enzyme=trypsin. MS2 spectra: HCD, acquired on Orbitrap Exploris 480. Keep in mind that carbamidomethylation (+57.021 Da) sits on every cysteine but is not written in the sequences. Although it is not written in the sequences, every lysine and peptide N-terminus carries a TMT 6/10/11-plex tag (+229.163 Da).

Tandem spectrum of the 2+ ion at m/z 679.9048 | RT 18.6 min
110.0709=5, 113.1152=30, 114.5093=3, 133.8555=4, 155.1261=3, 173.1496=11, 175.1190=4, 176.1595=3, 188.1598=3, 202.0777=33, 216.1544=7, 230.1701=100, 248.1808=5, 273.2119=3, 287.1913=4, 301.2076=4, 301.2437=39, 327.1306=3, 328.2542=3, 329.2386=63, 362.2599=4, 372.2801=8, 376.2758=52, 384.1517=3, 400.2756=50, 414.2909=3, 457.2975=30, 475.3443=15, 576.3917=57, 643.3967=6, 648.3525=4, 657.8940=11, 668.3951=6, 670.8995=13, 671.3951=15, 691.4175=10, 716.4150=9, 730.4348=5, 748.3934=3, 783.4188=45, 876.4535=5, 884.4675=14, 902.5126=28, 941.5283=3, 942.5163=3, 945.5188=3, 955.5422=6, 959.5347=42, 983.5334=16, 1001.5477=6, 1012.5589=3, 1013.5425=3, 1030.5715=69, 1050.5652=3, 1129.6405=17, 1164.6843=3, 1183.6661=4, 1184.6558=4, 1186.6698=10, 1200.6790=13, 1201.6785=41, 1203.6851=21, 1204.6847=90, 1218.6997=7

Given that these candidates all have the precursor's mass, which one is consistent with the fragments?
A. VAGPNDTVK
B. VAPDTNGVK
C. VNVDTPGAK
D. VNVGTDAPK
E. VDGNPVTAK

Pick A, VAGPNDTVK. b and y ions matched in the spectrum: 14 for A, 8 for B, 4 for C, 4 for D and 4 for E.

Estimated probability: 99%
Matched peaks: whole tag (230.1701), a1 (301.2437), int. PND (327.1306), b1 (329.2386), a2 (372.2801), y1 (376.2758), int. GPND (384.1517), b2 (400.2756), b3 (457.2975), y2 (475.3443), y3 (576.3917), b5 (668.3951), precursor-H2O++ (670.8995), precursor-NH3++ (671.3951), y4 (691.4175), b6 (783.4188), b7 (884.4675), y6 (902.5126), y7-H2O (941.5283), y7-NH3 (942.5163), a8 (955.5422), y7 (959.5347), b8 (983.5334), y8-H2O (1012.5589), y8-NH3 (1013.5425), y8 (1030.5715)